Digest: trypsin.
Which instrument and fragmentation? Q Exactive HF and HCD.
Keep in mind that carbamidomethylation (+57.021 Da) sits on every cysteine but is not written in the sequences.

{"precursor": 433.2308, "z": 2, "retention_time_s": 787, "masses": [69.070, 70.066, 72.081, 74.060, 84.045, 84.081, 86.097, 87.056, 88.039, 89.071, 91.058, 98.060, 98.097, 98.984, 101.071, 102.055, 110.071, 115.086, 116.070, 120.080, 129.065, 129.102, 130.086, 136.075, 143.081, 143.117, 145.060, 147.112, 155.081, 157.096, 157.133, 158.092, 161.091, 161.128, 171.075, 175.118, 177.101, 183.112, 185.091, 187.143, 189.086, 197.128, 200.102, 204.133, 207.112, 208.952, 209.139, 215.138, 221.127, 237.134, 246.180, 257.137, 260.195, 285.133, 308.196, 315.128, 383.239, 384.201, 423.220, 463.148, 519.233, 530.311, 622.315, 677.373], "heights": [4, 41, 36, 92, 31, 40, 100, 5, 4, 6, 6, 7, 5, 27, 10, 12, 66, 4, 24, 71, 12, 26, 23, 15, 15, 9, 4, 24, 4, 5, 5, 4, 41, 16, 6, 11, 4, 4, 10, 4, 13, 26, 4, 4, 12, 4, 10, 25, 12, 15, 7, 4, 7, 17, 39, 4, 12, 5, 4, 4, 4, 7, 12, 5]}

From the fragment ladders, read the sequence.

Precursor m/z 433.2308, charge 2+, neutral mass 864.447 Da.

Here is the y series, read from the C-terminus and starting from water plus a proton (19.018):
y1 147.112: +128.094 = K
y2 246.180: +99.068 = V
y3 383.239: +137.059 = H
y4 530.311: +147.072 = F
y5 677.373: +147.062 = F
Between the last y ion and the whole peptide (MH+): 188.08 = possibly G + M, or S + T (order not shown)

Result: [gap 188.08]FFHVK, incomplete where a mass is shown.

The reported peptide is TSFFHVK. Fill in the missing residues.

Gap 188.08 -> TS (188.080)
The whole peptide comes to 864.449 Da, against 864.447 measured.

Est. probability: 99%
Peaks accounted for: immonium V 72.081, a1 74.060, immonium K-17 84.081, immonium H 110.071, immonium F 120.080, y1-18 129.102, y1-17 130.086, y1 147.112, a2 161.091, b2-18 171.075, b2 189.086, y2 246.180, y3 383.239, internal FHV 384.201, internal SFFH 519.233, y4 530.311, y5 677.373